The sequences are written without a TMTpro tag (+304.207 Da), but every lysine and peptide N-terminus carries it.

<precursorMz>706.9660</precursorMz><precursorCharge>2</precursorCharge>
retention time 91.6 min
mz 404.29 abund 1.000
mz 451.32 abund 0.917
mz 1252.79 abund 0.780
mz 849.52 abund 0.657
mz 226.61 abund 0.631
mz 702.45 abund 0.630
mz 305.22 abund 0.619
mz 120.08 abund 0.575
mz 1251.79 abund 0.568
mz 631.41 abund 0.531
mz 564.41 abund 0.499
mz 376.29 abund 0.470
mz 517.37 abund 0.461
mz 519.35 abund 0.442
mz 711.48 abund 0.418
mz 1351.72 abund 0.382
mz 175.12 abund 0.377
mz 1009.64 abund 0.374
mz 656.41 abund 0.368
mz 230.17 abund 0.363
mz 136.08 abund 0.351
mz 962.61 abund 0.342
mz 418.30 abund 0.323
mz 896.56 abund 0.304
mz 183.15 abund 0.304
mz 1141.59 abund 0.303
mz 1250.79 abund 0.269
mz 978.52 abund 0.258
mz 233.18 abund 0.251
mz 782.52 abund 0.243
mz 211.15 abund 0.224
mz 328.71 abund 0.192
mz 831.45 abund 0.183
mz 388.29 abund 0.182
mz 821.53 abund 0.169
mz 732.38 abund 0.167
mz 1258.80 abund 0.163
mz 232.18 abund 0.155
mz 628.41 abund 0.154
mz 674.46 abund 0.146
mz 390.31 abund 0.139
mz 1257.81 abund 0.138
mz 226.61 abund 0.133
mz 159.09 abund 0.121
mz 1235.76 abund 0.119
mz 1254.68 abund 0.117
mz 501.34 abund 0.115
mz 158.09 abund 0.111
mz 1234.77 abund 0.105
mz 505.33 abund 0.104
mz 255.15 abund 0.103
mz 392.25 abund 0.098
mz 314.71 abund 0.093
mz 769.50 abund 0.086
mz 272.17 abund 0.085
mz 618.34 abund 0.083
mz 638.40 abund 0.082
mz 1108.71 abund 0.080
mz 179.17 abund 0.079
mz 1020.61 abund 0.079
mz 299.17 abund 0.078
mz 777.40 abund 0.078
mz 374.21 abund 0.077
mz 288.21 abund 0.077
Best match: VLNAFLK
Confidence: 0.99
Close rivals: -
Mods: only the fixed ones | Calculated mass: 1411.9048 Da | Mass error: +8.9 ppm | Matched intensity: 47% | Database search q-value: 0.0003 | Organism: Mus musculus | Precursor neutral mass: 1411.917 Da | Residues whose order the peaks leave open: none
Labelled peaks:
120.08: Imm-F
299.17: internal-LNA
305.22: tag ion
376.29: a1
404.29: b1
451.32: y1
517.37: b2
564.41: y2
631.41: b3
674.46: a4
702.45: b4
711.48: y3
782.52: y4
821.53: a5
849.52: b5
896.56: y5
962.61: b6
1009.64: y6

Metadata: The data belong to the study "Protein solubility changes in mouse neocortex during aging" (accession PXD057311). The sample originates from Mus musculus. Conditions of this sample: run type: fraction series; material: neocortex; fraction: basic pH fraction 54. Digest: trypsin. Recorded with HCD fragmentation (instrument: Orbitrap Exploris 480).